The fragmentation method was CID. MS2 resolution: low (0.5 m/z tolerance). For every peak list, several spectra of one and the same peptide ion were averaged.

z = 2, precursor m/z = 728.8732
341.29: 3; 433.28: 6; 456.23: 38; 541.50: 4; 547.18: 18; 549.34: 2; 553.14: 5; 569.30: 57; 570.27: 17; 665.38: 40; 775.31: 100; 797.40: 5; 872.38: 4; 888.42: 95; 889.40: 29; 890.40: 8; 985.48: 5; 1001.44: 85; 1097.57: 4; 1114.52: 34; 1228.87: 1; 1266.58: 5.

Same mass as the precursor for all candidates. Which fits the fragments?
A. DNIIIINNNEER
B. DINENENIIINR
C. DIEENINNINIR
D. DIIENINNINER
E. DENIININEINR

Option A.

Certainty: 99%
Ions assigned:
775.31 → y6
888.42 → y7
1001.44 → y8
569.30 → b5
665.38 → b6-NH3
456.23 → b4
1114.52 → y9
889.40 → y7 isotope
547.18 → y4
570.27 → b5 isotope
433.28 → y3
1097.57 → y9-NH3
541.50 → a5